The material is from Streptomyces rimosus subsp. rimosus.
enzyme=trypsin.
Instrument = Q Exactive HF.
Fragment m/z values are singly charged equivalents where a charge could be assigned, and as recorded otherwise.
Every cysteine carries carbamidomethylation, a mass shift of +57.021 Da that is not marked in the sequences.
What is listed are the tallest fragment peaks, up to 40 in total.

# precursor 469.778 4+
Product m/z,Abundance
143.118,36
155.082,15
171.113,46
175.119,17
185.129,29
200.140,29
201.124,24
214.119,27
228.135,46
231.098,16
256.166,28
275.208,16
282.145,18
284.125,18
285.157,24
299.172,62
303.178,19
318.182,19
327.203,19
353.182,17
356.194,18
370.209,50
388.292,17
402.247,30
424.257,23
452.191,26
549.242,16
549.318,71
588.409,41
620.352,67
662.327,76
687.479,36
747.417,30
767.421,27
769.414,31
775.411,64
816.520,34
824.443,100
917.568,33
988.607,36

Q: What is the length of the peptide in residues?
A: Number of residues: 18.

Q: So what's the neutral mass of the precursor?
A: Mass (neutral) 1875.083 Da, computed as (m/z − 1.00728) × 4.

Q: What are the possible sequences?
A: LPHAAGDLIATEVTVLKK (firm)

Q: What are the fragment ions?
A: 275.208 [y2], 388.292 [y3], 588.409 [y5], 687.479 [y6], 816.520 [y7], 917.568 [y8], 988.607 [y9], 662.327 [b7], 775.411 [b8], 747.417 [a8], 549.242 [int PHAAGD]

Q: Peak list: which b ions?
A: b7 and b8.

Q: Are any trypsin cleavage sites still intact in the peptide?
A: Cleavage did not occur after K17; the total is 1.

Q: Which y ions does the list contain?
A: y2, y3, y5, y6, y7, y8 and y9.

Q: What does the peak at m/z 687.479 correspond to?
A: That's y6 at m/z 687.479, in other words the last 6 residues (VTVLKK), charge 1+.